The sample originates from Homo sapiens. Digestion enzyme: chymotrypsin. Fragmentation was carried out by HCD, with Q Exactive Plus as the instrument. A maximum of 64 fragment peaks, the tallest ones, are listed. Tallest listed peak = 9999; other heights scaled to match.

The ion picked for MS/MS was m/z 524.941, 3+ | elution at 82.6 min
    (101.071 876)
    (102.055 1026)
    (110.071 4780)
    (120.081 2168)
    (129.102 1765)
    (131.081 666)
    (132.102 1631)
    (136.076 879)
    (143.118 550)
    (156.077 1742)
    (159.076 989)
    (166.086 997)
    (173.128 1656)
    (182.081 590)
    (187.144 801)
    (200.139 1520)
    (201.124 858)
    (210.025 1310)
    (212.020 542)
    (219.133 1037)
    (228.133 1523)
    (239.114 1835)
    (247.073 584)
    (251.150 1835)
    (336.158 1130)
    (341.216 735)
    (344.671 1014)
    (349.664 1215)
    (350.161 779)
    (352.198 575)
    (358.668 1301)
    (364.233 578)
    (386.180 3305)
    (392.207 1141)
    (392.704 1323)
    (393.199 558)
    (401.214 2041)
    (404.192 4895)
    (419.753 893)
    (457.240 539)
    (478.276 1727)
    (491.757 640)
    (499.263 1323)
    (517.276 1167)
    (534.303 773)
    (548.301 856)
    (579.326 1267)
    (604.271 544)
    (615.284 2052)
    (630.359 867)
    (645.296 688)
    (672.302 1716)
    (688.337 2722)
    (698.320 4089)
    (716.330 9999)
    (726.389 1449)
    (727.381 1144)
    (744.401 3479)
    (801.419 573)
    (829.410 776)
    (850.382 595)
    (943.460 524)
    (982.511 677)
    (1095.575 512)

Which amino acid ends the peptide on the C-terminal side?
The residue is phenylalanine (F).

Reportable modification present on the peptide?
No.

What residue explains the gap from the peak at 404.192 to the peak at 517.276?
Gap: 113.084 | Match: leucine or isoleucine (L/I) | Residue mass: 113.084

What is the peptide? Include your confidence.
ASARDNTINLIHTF, probability 0.99

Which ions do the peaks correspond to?
- 716.330: b7+
- 404.192: y3+
- 110.071: imm. H
- 698.320: b7-H2O+
- 744.401: y6+
- 386.180: y3-H2O+
- 688.337: a7+
- 120.081: imm. F
- 615.284: b6+
- 239.114: int HT
- 251.150: int IH
- 478.276: int NLIH
- 228.133: int IN
- 200.139: int IN-CO
- 726.389: y6-H2O+
- 499.263: y4-H2O+
- 358.668: b7++
- 349.664: b7-H2O++
- 517.276: y4+
- 727.381: y6-NH3+
- 166.086: y1+
- 159.076: b2+
- 630.359: y5+
- 829.410: b8+
- 341.216: int INL
- 131.081: a2+
- 364.233: int LIH
- 352.198: int IHT
- 801.419: a8+
- 943.460: b9+

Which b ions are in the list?
b2, b6, b7, b8 and b9.

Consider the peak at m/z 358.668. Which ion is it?
The m/z 358.668 peak is b7++, meaning the first 7 residues (ASARDNT), charge 2+.